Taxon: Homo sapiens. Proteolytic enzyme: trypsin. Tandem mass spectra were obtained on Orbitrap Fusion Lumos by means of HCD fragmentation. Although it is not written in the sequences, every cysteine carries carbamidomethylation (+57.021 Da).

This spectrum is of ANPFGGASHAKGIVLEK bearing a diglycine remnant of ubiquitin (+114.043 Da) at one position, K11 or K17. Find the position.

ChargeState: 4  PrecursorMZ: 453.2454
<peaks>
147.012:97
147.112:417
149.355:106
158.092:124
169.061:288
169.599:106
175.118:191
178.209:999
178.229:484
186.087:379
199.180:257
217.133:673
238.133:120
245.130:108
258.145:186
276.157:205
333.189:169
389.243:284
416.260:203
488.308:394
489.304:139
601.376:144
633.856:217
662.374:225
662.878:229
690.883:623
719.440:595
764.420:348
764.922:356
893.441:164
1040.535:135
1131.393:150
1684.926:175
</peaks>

The modified site is K11, giving ANPFGGASHAK[GG]GIVLEK. Evidence: y1 at 147.112, y3 at 389.243 and y4 at 488.308. Fits K11. Does not fit K17.

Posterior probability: 0.99
Peak annotations: y1 (147.112), y2 (276.157), y3 (389.243), y4 (488.308), y11(2+) (633.856), y12(2+) (662.374), y13(2+) (690.883), y14(2+) (764.420), b2 (186.087), y2-18 (258.145), b2-17 (169.061), a2 (158.092), y12(2+)+i (662.878), y14(2+)+i (764.922)